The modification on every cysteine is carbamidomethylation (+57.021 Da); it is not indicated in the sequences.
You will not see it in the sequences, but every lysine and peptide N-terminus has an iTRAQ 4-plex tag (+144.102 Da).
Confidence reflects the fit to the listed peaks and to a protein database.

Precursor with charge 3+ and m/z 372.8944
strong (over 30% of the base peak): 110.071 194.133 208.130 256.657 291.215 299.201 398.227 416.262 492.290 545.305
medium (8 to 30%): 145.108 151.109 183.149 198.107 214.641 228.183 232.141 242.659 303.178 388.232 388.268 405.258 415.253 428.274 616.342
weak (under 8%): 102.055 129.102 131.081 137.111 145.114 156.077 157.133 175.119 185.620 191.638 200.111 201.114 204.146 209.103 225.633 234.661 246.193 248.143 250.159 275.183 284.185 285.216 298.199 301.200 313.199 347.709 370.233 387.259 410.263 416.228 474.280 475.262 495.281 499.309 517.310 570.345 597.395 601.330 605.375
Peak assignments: y1 (291.215), y2 (405.258), y3 (492.290), y4 (605.375), b1^2+ (151.109), b2 (415.253), b2^2+ (208.130), b3^2+ (256.657), b4^2+ (313.199), y2-NH3 (388.232), y3-H2O (474.280), y3-NH3 (475.262), b2-NH3 (398.227), b3-NH3 (495.281), b3-NH3^2+ (248.143), b5-H2O^2+ (347.709), a2 (387.259), whole tag (145.108)
Possible peptides:
* RNPLSNK	99%
PTMs: only the fixed ones
Formula: C42[13C]6H85N15[15N]2O13
Calculated mass: 1115.6655 Da
Mass error: -3.7 ppm
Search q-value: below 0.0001
Organism: Mus musculus
Neutral mass: 1115.661 Da

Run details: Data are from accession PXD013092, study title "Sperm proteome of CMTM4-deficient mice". The sample was obtained from Mus musculus. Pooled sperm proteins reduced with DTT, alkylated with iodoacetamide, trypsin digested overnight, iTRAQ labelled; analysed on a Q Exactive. Sample conditions: material: sperm; itraq mix: Cmtm4 knockout and wild type. Digestion protease: trypsin. MS instrument: Q Exactive.